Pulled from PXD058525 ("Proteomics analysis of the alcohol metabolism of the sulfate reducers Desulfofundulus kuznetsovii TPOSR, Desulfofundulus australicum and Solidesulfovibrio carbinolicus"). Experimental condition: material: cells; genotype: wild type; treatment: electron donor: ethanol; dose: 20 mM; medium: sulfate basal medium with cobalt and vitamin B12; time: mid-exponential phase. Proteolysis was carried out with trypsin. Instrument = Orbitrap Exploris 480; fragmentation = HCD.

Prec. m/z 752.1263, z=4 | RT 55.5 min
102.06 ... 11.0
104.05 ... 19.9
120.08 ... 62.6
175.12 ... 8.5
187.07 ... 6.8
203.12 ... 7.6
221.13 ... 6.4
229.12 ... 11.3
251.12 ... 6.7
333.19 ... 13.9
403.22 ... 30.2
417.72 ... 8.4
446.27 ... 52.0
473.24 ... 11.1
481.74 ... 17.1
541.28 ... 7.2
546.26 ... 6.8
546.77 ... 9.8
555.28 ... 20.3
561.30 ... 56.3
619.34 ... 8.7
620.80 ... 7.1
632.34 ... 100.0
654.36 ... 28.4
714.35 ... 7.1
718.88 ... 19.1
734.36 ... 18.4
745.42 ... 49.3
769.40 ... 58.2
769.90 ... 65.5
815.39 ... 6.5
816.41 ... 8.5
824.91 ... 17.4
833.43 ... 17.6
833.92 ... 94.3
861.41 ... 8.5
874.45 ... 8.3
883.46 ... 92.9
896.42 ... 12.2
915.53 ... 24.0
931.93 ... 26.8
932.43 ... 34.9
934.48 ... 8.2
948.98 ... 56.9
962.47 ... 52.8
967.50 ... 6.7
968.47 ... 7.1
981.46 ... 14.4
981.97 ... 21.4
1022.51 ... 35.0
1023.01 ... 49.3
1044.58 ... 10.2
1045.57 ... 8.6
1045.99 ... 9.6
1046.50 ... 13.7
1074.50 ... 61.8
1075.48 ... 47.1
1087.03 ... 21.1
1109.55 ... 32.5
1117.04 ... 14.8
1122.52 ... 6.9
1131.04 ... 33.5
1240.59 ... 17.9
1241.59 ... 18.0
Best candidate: FTTRNNVEFMVETEAAVEGLLADLASR with a sodium ion in place of a proton (+21.982 Da); the site is not settled
Certainty: strong, 90%
Protein match: Dissimilatory-type sulfite reductase subunit beta (dsrB, A0A4P6HUH6)
Protein positions: 95-121
What each peak is:
102.06 ... 11.0 immonium E
104.05 ... 19.9 immonium M
120.08 ... 62.6 immonium F
175.12 ... 8.5 y1
187.07 ... 6.8 internal EG
203.12 ... 7.6 ?
221.13 ... 6.4 a2
229.12 ... 11.3 internal VE
251.12 ... 6.7 ?
333.19 ... 13.9 y3
403.22 ... 30.2 ?
417.72 ... 8.4 ?
446.27 ... 52.0 y4
473.24 ... 11.1 ?
481.74 ... 17.1 b8++
541.28 ... 7.2 ?
546.26 ... 6.8 ?
546.77 ... 9.8 b9-NH3++
555.28 ... 20.3 b9++
561.30 ... 56.3 y5
619.34 ... 8.7 ?
620.80 ... 7.1 b10++
632.34 ... 100.0 y6
654.36 ... 28.4 ?
714.35 ... 7.1 ?
718.88 ... 19.1 y14++
734.36 ... 18.4 b6
745.42 ... 49.3 y7
769.40 ... 58.2 y15++
769.90 ... 65.5 y15++ isotope
815.39 ... 6.5 ?
816.41 ... 8.5 b7-NH3
824.91 ... 17.4 y16-H2O++
833.43 ... 17.6 b7
833.92 ... 94.3 y16++
861.41 ... 8.5 ?
874.45 ... 8.3 y17-H2O++
883.46 ... 92.9 y17++
896.42 ... 12.2 b15++
915.53 ... 24.0 y9
931.93 ... 26.8 b16++
932.43 ... 34.9 b16++ isotope
934.48 ... 8.2 a8
948.98 ... 56.9 y18++
962.47 ... 52.8 b8
967.50 ... 6.7 ?
968.47 ... 7.1 ?
981.46 ... 14.4 b17++
981.97 ... 21.4 b17++ isotope
1022.51 ... 35.0 y19++
1023.01 ... 49.3 y19++ isotope
1044.58 ... 10.2 y10
1045.57 ... 8.6 ?
1045.99 ... 9.6 b18++
1046.50 ... 13.7 ?
1074.50 ... 61.8 b19++
1075.48 ... 47.1 ?
1087.03 ... 21.1 y20++
1109.55 ... 32.5 b9
1117.04 ... 14.8 ?
1122.52 ... 6.9 b20-NH3++
1131.04 ... 33.5 b20++
1240.59 ... 17.9 b10
1241.59 ... 18.0 b10 isotope